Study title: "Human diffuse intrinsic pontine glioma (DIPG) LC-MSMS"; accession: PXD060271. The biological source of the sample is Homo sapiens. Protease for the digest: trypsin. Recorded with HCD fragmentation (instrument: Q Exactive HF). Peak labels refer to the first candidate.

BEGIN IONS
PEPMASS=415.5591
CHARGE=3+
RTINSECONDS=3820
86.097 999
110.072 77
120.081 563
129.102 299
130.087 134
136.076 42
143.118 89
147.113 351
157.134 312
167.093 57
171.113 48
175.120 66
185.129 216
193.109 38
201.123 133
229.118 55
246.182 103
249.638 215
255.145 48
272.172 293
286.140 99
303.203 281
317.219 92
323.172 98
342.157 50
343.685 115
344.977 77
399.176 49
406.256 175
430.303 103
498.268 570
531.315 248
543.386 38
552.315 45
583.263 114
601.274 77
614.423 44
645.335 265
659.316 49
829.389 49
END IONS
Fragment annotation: 147.113 is y1, 246.182 is y2, 303.203 is y3, 531.315 is y5, 399.176 is b3, 601.274 is b5, 829.389 is b7, 129.102 is y1-H2O, 130.087 is y1-NH3, 583.263 is b5-H2O, 143.118 is int(IG-CO), 171.113 is int(IG), 201.123 is int(ID-CO), 229.118 is int(ID), 286.140 is int(DIG), 86.097 is Imm-L/I, 110.072 is Imm-H, 120.081 is Imm-F
Possible identities:
  (cam)-GFHTTIDIGVK | speculative
  GFH(cam)TTIDIGVK | speculative
Too few site-determining ions to place the modification firmly.
Observed mass: 1243.655 Da